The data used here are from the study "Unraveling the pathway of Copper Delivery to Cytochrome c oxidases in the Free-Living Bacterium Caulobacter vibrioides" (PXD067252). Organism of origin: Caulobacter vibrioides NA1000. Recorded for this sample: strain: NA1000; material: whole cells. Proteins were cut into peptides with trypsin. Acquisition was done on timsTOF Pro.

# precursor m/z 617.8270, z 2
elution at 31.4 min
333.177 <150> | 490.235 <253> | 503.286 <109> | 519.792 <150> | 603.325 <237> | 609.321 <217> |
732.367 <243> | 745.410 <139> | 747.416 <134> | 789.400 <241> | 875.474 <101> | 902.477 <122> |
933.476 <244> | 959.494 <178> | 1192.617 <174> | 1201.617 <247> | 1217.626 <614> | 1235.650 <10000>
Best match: RAFDIEGLGEK, 0.90
Calculated monoisotopic mass: 1233.6354 Da | Mass error: +3.3 ppm | Intensity explained: 11% | Bond coverage: 5 of 10 | Protein: DNA ligase (ligA, B8H5Y7) | Position in protein: 466-476 | Species: Caulobacter vibrioides | Precursor neutral mass: 1233.639 Da
Peak labels: 333.18: y(3) | 490.24: b(4) | 503.29: y(5) | 603.33: b(5) | 732.37: b(6) | 745.41: y(7) | 902.48: b(8) | 959.49: b(9)